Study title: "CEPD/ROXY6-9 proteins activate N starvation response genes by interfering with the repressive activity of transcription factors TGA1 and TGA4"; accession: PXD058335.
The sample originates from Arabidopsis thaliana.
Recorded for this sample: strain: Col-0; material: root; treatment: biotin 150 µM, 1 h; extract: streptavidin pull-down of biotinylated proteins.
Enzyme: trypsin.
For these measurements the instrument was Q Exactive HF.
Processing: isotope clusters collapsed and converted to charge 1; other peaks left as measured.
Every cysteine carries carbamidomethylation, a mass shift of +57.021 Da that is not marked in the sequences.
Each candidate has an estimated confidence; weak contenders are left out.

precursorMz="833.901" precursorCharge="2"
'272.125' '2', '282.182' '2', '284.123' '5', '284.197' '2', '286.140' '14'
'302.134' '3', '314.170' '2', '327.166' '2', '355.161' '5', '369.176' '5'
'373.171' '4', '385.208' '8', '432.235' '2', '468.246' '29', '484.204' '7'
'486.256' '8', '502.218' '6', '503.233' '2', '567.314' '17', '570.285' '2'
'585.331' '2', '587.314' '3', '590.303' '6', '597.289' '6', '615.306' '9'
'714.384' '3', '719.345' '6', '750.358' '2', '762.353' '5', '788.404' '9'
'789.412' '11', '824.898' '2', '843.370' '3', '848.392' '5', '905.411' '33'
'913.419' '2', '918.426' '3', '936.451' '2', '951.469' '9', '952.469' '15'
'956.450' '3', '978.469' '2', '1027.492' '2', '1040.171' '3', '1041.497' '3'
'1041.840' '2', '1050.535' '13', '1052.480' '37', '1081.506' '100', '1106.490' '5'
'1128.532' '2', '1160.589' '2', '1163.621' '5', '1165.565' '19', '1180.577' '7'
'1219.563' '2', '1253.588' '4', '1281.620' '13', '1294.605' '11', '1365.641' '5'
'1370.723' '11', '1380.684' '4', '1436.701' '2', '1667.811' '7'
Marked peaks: 272.125 (internal-AAE) | 284.123 (b_3-18) | 302.134 (b_3) | 314.170 (internal-AEL) | 355.161 (b_4-18) | 373.171 (b_4) | 385.208 (internal-AAEL) | 432.235 (y_3) | 484.204 (b_5-18) | 502.218 (b_5) | 590.303 (y_5) | 597.289 (b_6-18) | 615.306 (b_6) | 719.345 (y_6) | 848.392 (y_7) | 905.411 (y_8) | 1052.480 (y_9) | 1165.565 (y_10) | 1294.605 (y_11) | 1365.641 (y_12)
Putative peptide: ETAAELFGEEGTWAR
Probability: 90%
Elemental formula: C73H107N19O26
Calculated mass: 1665.7635 Da
Intensity explained: 34%
Cleavages seen: 9 of 14
Neutral mass: 1665.787 Da
Stretches of unproven order: E1-A3, G11-T12, W13-R15